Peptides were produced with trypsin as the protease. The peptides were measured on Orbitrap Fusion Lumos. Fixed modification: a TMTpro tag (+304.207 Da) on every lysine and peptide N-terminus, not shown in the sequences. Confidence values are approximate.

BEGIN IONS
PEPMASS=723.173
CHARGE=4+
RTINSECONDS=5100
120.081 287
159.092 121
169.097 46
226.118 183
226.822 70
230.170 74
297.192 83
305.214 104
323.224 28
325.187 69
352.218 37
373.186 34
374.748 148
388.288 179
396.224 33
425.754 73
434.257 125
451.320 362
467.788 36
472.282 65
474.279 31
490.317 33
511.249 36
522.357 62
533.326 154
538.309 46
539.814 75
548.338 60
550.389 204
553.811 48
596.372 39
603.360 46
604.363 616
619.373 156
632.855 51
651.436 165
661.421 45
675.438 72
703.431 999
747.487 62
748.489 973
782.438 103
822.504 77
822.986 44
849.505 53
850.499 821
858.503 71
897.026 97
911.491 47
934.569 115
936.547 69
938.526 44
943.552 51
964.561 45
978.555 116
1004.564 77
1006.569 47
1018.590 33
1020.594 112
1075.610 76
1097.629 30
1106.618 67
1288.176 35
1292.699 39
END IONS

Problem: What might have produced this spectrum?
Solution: EVAVFPAGVADKYWPTVK (prob. 0.99)

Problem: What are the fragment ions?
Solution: 703.431 = b4+, 748.489 = y4+, 850.499 = b5+, 604.363 = b3+, 451.320 = y1+, 120.081 = imm F, 550.389 = y2+, 226.118 = int(PAG), 651.436 = y3+, 619.373 = int(ADK), 533.326 = b2+, 374.748 = y4++, 434.257 = b1+, 159.092 = imm W, 978.555 = b13++, 934.569 = y5+, 1020.594 = y13++, 305.214 = intact tag, 782.438 = int(ADKY), 897.026 = b12++, 822.504 = a5+, 1075.610 = b8+, 675.438 = a4+, 858.503 = y9++, 325.187 = int(PAGV), 936.547 = y11++, 548.338 = int(DK), 849.505 = y9-H2O++, 169.097 = int(PA), 822.986 = y8++, 596.372 = int(KY), 511.249 = int(PAGVAD), 467.788 = y5++, 373.186 = int(FPAG), 396.224 = int(PAGVA), 1018.590 = b7+, 1097.629 = y6+

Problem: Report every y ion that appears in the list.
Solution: y1, y2, y3, y4, y5, y6, y8, y9, y11 and y13.

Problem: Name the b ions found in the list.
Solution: b1, b2, b3, b4, b5, b7, b8, b12 and b13.

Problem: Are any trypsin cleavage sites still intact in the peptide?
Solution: Yes, 1: after K12.